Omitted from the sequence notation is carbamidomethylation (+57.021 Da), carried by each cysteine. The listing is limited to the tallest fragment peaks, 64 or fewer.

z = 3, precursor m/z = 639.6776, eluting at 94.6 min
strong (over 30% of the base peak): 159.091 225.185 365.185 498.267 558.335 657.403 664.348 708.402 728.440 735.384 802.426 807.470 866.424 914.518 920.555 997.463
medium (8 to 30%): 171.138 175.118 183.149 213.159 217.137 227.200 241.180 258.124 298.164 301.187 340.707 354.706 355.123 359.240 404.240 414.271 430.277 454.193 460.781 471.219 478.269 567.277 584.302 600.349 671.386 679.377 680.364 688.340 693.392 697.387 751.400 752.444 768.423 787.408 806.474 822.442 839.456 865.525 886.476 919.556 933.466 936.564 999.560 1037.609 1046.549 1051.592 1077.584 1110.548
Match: KPTGNPLVLMMAWLM(+15.99)AK [confident]
Molecular formula: C87H145N21O21S3 | Calculated monoisotopic mass: 1916.0086 Da | Share of listed intensity explained: 50%
Explained peaks:
| m/z | ion |
|---|---|
| 365.185 | y3 |
| 478.269 | y4 |
| 664.348 | y5 |
| 735.384 | y6 |
| 866.424 | y7 |
| 997.463 | y8 |
| 1110.548 | y9 |
| 498.267 | b5 |
| 298.164 | b6²⁺ |
| 708.402 | b7 |
| 354.706 | b7²⁺ |
| 807.470 | b8 |
| 404.240 | b8²⁺ |
| 920.555 | b9 |
| 460.781 | b9²⁺ |
| 1051.592 | b10 |
| 301.187 | y3-CH4SO |
| 414.271 | y4-CH4SO |
| 600.349 | y5-CH4SO |
| 671.386 | y6-CH4SO |
| 802.426 | y7-CH4SO |
| 933.466 | y8-CH4SO |
| 1046.549 | y9-CH4SO |
| 213.159 | internal LV |
| 258.124 | internal AW |
| 159.091 | W immonium |

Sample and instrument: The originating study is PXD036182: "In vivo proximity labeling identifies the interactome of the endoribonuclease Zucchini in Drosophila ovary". organism=Drosophila melanogaster. Conditions of this sample: material: ovary; genotype: transgenic Zucchini-TurboID; treatment: bait: Zucchini-TurboID; extract: streptavidin-enriched biotinylated peptides. For digestion, trypsin was used. The peptide ions were fragmented by HCD; the mass spectrometer was Orbitrap Eclipse.